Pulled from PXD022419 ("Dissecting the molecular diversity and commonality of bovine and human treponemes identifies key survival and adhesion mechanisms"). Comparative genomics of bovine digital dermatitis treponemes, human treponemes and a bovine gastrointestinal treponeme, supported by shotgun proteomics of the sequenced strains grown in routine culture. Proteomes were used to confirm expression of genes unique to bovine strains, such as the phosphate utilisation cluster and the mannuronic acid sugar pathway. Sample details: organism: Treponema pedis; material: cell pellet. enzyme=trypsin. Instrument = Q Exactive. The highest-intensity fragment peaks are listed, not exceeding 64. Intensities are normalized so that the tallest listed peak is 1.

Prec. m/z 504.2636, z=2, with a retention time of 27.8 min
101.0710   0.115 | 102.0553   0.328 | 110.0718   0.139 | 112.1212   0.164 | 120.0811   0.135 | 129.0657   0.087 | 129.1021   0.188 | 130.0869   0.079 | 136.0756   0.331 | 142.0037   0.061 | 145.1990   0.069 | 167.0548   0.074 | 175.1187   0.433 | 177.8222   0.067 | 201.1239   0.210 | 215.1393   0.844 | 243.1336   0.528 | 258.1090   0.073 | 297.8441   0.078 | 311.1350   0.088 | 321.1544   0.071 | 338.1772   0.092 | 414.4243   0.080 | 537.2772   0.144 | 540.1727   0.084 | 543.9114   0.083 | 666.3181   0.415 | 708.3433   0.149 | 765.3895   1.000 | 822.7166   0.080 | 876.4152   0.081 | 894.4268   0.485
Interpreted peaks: 175.1187: y1, 338.1772: y2, 537.2772: y4, 666.3181: y5, 765.3895: y6, 894.4268: y7, 243.1336: b2, 321.1544: y2-NH3, 876.4152: y7-H2O, 215.1393: a2, 258.1090: internal EQ, 101.0710: imm. Q, 102.0553: imm. E, 136.0756: imm. Y
Proposed peptide: IEVEQAYR
Chance of being right: 0.99
Theoretical neutral mass: 1006.5084 Da; Share of listed intensity explained: 72%; Backbone bonds with an ion: 6 of 7; Source protein: Ig-like domain-containing protein (TPE_0370, S6A2Q0); Residues: 648-655; Observed mass: 1006.513 Da